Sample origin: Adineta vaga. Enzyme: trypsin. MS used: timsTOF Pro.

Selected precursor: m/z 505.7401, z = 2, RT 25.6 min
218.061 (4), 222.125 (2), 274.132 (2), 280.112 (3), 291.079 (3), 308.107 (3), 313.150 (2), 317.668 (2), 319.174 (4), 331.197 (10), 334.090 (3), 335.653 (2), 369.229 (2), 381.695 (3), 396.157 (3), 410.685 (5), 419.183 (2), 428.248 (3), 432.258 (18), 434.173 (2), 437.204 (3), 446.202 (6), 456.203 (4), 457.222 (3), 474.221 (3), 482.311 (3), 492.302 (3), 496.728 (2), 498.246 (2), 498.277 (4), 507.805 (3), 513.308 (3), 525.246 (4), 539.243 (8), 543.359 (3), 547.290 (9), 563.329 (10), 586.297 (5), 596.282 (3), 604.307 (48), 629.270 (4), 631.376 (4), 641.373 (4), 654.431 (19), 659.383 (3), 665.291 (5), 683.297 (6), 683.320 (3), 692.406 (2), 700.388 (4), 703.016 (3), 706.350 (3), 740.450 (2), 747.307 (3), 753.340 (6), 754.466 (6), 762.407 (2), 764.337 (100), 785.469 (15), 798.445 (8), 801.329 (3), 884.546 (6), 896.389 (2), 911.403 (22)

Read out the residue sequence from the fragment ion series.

The neutral mass is 1009.466 Da for the 2+ precursor at m/z 505.7401.

Reading the y ions from the C-terminus, with water plus a proton (19.018) as the start:
y? 319.174: +300.156 = residues not identified by this step
y? 432.258: +113.084 = L/I
y? 547.290: +115.032 = D
y? 604.307: +57.017 = G
y? 764.337: +160.030 = C(+57.02)
y? 911.403: +147.066 = F
The whole peptide (MH+) lies 99.07 above the last y ion, matching V

Reading, N- to C-terminus: VFC[+57.0215]GDL<300.156> (unresolved stretches are given as masses). L stands for leucine or isoleucine, which have the same mass.

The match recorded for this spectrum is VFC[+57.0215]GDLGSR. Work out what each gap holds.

300.156 = GSR (calculated 300.155)
Total: 1009.465 Da calculated, 1009.466 Da from the precursor.

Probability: 99%
Peak assignments: [(218.061, "int. C[+57.0215]G"), (280.112, "int. FC[+57.0215]-CO"), (308.107, "int. FC[+57.0215]"), (319.174, "y3"), (432.258, "y4"), (456.203, "y8++"), (547.290, "y5"), (586.297, "y6-H2O"), (604.307, "y6"), (747.307, "y7-NH3"), (764.337, "y7"), (911.403, "y8")]